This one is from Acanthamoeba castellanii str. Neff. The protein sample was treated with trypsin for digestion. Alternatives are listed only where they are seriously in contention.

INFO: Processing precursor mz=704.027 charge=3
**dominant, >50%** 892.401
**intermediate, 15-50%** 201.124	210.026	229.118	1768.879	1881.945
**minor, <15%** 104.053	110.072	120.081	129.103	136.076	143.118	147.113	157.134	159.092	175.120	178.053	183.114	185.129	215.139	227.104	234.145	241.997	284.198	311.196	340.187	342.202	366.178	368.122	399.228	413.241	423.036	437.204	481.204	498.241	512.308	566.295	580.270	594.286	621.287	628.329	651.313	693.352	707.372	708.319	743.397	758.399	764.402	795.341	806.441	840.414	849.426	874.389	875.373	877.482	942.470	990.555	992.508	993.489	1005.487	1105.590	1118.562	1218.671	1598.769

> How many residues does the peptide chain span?
20 residues in total.

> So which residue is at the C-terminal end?
Lysine, K.

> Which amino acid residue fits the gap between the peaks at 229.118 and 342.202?
The gap comes to 113.084. The residue that fits is leucine or isoleucine (L/I), residue mass 113.084.

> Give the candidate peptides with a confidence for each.
DILAVLDDHLIPSSSNGESK
Match confidence: secure
Lower-ranked matches: n/a

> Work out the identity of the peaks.
892.401 y9; 201.124 a2; 229.118 b2; 1881.945 y18; 1768.879 y17; 1005.487 y10; 1105.590 b10; 342.202 b3; 849.426 y16^2; 129.103 y1-H2O; 1598.769 y15; 110.072 imm. H; 795.341 y8; 413.241 b4; 992.508 b9; 234.145 y2; 708.319 y7; 481.204 int. LDDH; 1218.671 b11; 874.389 y9-H2O; 157.134 int. LA-CO; 185.129 int. LA; 147.113 y1; 1118.562 y11; 875.373 y9-NH3; 621.287 y6; 512.308 b5; 628.329 y12^2; 366.178 int. DHL; 399.228 int. AVLD; 284.198 int. LAV; 840.414 y16-H2O^2; 368.122 int. DDH

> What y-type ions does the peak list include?
y1, y2, y6, y7, y8, y9, y10, y11, y12, y15, y16, y17 and y18.